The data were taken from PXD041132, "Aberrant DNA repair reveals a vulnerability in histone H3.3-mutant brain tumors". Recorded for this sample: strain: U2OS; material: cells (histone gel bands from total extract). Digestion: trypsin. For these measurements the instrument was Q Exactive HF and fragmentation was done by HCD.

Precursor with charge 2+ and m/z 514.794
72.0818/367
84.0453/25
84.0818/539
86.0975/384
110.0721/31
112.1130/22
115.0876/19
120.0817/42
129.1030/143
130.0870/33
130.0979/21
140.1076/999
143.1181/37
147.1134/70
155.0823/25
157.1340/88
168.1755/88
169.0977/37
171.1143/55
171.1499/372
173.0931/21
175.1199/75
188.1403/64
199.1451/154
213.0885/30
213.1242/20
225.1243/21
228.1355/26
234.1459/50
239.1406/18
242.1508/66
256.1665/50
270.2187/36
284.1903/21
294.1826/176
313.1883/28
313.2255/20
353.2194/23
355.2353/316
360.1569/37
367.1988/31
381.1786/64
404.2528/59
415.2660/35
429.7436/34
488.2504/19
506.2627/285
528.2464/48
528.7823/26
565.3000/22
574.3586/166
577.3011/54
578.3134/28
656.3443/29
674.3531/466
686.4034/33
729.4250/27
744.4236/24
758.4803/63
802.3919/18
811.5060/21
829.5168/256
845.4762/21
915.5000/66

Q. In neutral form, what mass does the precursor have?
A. The value is 1027.573 Da, the product of (m/z − 1.00728) and 2.

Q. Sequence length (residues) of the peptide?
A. A total of 9 residues.

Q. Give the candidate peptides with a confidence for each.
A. IGK[Propionyl]PAPDFK
Confidence in the match: good, 90%
Could also be: none close

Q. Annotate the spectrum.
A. 84.0818 imm K-NH3, 674.3531 y6, 86.0975 imm L/I, 355.2353 b3, 506.2627 y4, 294.1826 y2, 129.1030 y1-H2O, 147.1134 y1, 915.5000 y8, 381.1786 int. PAPD, 171.1143 b2, 577.3011 y5, 528.2464 int. PAPDF, 120.0817 imm F, 143.1181 a2, 360.1569 int. PDF, 429.7436 y7²⁺, 130.0870 y1-NH3, 656.3443 y6-H2O, 353.2194 int. K[Propionyl]PA, 488.2504 y4-H2O

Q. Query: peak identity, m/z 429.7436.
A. Assignment for m/z 429.7436: y7²⁺, i.e. the last 7 residues (KPAPDFK), charge 2+.

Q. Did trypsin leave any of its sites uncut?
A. No missed cleavages.

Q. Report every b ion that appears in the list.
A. b2 and b3.